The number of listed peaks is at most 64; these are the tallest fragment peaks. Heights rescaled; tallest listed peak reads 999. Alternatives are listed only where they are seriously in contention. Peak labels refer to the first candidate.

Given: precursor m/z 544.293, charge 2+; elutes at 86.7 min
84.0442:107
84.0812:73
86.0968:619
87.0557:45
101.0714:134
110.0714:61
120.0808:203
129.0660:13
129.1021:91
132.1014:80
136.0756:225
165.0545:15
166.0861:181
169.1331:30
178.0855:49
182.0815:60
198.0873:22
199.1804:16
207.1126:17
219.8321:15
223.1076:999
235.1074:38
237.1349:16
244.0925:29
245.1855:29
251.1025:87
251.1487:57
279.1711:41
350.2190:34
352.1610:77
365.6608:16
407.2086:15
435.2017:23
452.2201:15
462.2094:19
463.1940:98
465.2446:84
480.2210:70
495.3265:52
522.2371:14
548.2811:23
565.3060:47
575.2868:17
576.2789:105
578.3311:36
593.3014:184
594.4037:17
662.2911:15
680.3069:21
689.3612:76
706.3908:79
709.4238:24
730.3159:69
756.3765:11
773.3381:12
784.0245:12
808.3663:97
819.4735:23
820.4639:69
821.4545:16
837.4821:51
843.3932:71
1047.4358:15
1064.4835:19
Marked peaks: 132.1014 = y1+, 245.1855 = y2+, 495.3265 = y4+, 709.4238 = y6+, 837.4821 = y7+, 251.1025 = b2+, 730.3159 = b6+, 365.6608 = b6++, 843.3932 = b7+, 819.4735 = y7-H2O+, 223.1076 = a2+, 237.1349 = internal VH, 244.0925 = internal QD, 251.1487 = internal HL, 350.2190 = internal VHL, 352.1610 = internal DVH, 465.2446 = internal DVHL, 480.2210 = internal QDVH, 84.0442 = imm Q-NH3, 86.0968 = imm L/I, 101.0714 = imm Q, 110.0714 = imm H, 136.0756 = imm Y
Peptide call: SYQDVHLLL
Posterior probability: 99%
Modified residues: none
Theoretical neutral mass: 1086.5710 Da
Intensity explained: 61%
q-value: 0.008
Source protein: Protein MROH8 (MROH8, Q9H579)
Position in protein: 163-171
Observed mass: 1086.571 Da
Residues the ladder does not order: S1-Y2, D4-V5

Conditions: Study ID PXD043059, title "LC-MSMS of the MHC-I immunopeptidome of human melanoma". The sample material stems from Homo sapiens. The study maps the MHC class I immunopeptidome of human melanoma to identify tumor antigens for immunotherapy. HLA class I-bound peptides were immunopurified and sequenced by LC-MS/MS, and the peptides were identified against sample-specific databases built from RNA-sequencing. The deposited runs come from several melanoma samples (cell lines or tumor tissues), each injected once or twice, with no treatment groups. Recorded for this sample: extract: MHC class I immunoprecipitated peptides. Protease digestion: not performed. Tandem mass spectra were obtained on orbitrap.